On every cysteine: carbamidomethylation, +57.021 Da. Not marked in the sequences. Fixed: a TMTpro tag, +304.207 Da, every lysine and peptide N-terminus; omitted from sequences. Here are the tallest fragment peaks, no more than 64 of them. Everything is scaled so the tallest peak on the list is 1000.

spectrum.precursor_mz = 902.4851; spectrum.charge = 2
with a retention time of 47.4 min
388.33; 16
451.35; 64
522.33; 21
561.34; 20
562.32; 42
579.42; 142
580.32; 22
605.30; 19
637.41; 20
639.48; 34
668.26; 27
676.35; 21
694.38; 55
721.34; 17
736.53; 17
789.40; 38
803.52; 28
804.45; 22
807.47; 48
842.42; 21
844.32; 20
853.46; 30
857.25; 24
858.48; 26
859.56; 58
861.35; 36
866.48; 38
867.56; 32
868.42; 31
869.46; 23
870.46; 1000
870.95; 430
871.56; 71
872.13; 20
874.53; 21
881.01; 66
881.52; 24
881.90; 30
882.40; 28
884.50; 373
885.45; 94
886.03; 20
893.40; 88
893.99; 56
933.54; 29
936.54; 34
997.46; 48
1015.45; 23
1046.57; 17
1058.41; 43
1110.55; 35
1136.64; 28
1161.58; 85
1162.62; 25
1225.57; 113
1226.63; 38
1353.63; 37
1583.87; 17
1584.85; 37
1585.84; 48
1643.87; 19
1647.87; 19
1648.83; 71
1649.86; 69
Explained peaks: {"y1 +K": 451.35, "y2 +Q": 579.42, "y3 +D": 694.38, "y4 +I": 807.47, "y5 +E": 936.54, "y7 +SI": 1136.64, "b3 +SM[Oxidation]E": 668.26, "b5 +SI": 868.42, "b6 +E": 997.46, "b7 +I": 1110.55, "b8 +D": 1225.57, "b9 +Q": 1353.63, "y2-H2O": 561.34, "y2-NH3": 562.32, "y3-H2O": 676.35, "y4-H2O": 789.40, "p-H2O^2+": 893.40, "y2 iso1": 580.32, "b8 iso1": 1226.63}
Candidate sequences:
#1 SM[Oxidation]ESIEIDQK	firm
Modified residues: oxidation on M2
Monoisotopic mass: 1802.9581 Da
Matched intensity: 22%
Backbone bonds with an ion: 6 of 9
Protein: Dual specificity mitogen-activated protein kinase kinase 7 (MAP2K7, O14733)
Residues: 86-95
Residues the ladder does not order: S1-E3, S4-I5

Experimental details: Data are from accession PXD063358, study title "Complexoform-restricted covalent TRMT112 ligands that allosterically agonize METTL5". This sample is of Homo sapiens origin. Proteolysis was carried out with trypsin. Fragmented using CID. MS2 resolution: low (0.5 m/z tolerance).